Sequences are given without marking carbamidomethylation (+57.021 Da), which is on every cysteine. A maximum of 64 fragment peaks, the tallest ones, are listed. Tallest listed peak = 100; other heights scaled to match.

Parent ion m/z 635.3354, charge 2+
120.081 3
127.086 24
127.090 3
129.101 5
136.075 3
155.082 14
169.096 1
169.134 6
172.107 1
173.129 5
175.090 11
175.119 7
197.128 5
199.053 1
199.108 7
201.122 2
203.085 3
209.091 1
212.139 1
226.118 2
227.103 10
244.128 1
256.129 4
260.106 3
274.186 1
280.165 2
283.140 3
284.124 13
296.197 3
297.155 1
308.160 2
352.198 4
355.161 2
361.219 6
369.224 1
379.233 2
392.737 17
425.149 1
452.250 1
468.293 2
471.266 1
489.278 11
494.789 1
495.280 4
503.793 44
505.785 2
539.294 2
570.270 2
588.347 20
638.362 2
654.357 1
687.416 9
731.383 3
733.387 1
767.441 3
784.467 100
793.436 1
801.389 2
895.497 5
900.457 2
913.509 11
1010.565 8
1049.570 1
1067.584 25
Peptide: AMGPEPVVQSVR
Estimated confidence: firm, 99%
Modifications: none
Formula: C54H92N16O17S
Calculated mass: 1268.6547 Da
Intensity explained: 74%
Measured neutral mass: 1268.656 Da
Residues the ladder does not order: A1-M2
Annotated peaks:
- 127.086: internal GP-CO
- 155.082: internal GP
- 169.134: internal PV-CO
- 175.090: a2+
- 175.119: y1+
- 197.128: internal PV
- 199.108: internal PE-CO
- 203.085: b2+
- 209.091: internal PE-H2O
- 227.103: internal PE
- 260.106: b3+
- 274.186: y2+
- 284.124: internal GPE
- 296.197: internal PVV
- 361.219: y3+
- 392.737: y7++
- 471.266: y4-H2O+
- 489.278: y4+
- 505.785: y9++
- 588.347: y5+
- 687.416: y6+
- 767.441: y7-NH3+
- 784.467: y7+
- 895.497: y8-H2O+
- 913.509: y8+
- 1010.565: y9+
- 1049.570: y10-H2O+
- 1067.584: y10+

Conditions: Organism of origin: Homo sapiens. Recorded for this sample: clinical group: histologically normal; time: adult; material: prostate; extract: basic reversed-phase peptide fractionation; method: basic reversed-phase fractionation, LTQ Orbitrap Elite; fraction: 01. Which fragmentation method? HCD.